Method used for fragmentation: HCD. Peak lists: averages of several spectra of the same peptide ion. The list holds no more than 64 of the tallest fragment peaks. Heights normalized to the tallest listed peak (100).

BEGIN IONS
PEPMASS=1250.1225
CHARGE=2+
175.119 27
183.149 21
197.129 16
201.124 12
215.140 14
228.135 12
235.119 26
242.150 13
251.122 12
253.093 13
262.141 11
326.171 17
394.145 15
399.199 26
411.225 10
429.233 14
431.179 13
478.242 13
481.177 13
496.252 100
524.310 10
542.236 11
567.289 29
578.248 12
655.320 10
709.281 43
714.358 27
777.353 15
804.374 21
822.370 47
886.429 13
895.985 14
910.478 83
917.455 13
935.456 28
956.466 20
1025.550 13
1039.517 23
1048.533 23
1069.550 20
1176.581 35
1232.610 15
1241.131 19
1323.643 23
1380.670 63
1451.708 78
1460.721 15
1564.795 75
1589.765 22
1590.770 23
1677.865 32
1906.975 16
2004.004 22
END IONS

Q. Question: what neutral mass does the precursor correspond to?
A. (m/z − 1.00728) × 2 = 2498.230 Da.

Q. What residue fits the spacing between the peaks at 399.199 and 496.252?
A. Observed 97.053, residue mass 97.053, matched to proline (P).

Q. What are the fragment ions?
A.
- y2, 262.141
- y3, 399.199
- y4, 496.252
- y5, 567.289
- y6, 714.358
- y8, 910.478
- y9, 1039.517
- y12, 1380.670
- y13, 1451.708
- y14, 1564.795
- y15, 1677.865
- y16++, 895.985
- b3, 394.145
- b4, 481.177
- b6, 709.281
- b7, 822.370
- b8, 935.456
- b9, 1048.533
- b11, 1176.581
- b13, 1460.721
- b14, 1589.765
- b18, 2004.004
- y4-H2O, 478.242
- b8-H2O, 917.455
- a2, 251.122
- p-H2O++, 1241.131
- internal PV, 197.129
- internal SL, 201.124
- internal PH, 235.119
- internal IAG, 242.150
- internal HD, 253.093
- internal EPV, 326.171
- internal SLDL, 429.233
- internal DSLD, 431.179
- b14 isotope, 1590.770

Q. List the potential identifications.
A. MFDSLDLIIAGFHEPVFAPHDK (99%)

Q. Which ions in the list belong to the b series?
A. b3, b4, b6, b7, b8, b9, b11, b13, b14 and b18.

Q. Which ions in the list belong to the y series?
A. y2, y3, y4, y5, y6, y8, y9, y12, y13, y14, y15 and y16.